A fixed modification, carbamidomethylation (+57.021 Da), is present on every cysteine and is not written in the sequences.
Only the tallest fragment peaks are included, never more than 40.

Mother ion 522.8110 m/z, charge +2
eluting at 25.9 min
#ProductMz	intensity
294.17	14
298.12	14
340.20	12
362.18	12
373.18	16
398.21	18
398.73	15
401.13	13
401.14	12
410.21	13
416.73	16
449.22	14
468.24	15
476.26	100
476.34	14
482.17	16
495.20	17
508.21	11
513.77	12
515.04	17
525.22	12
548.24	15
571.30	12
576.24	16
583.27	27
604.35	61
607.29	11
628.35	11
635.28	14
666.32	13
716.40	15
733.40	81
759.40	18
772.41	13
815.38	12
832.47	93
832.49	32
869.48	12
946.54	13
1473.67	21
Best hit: VIVEKPFGR
Estimated confidence: 90%
Runners-up: none found
Modified residues: none
Error: -5.1 ppm
Share of listed intensity explained: 43%
Backbone bonds with an ion: 4 of 8
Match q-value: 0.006
Neutral mass: 1043.607 Da
Order not fixed by the main ion series: V1-I2, P6-R9
Peak annotations: y4 = 476.26; y7 = 832.47; y6 = 733.40; y5 = 604.35; b7-NH3++ = 398.73; y5-NH3++ = 294.17; y3-NH3 = 362.18

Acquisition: Digestion: trypsin. Instrument = timsTOF Pro.